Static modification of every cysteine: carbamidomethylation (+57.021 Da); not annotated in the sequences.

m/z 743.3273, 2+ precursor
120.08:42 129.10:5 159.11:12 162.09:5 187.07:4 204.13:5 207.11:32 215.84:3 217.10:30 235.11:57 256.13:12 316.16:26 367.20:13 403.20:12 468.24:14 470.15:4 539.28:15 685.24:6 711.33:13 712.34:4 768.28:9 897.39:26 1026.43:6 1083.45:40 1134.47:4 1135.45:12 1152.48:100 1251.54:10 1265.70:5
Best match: FSVS[Dehydrated]GEGEGDATYGK
Conf.: strong, 90%
Modifications: dehydration on S4; Precursor mass error: -1.3 ppm; Matched intensity: 90%; Cleavages seen: 10 of 14; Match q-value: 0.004; Organism: Aequorea victoria; Order not fixed by the main ion series: F1-S2, G7-E8, G9-D10, G14-K15
Marked peaks: y2 +GK at 204.13, y3 +Y at 367.20, y4 +T at 468.24, y5 +A at 539.28, y7 +GD at 711.33, y9 +GE at 897.39, y10 +E at 1026.43, y11 +G at 1083.45, y12 +S[Dehydrated] at 1152.48, y13 +V at 1251.54, b2 +FS at 235.11, b4 +VS[Dehydrated] at 403.20, y1-18 at 129.10, y12-18 at 1134.47, y12-17 at 1135.45, b2-18 at 217.10, b3-18 at 316.16, a2 at 207.11, SVS[Dehydrated] internal at 256.13, immonium F at 120.08

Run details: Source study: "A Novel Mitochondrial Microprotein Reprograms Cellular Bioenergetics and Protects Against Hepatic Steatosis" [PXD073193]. Sample origin: Homo sapiens. Immunoprecipitated proteins from gel bands, reduced, alkylated, in-gel trypsin digestion; nanoLC C18 73-min gradient; Orbitrap Exploris 480 with FAIMS (CV -45/-65), data-dependent acquisition. Sample conditions: extract: immunoprecipitate, in-gel tryptic digest. Digestion of the proteins employed trypsin. Setup: Orbitrap Exploris 480, HCD.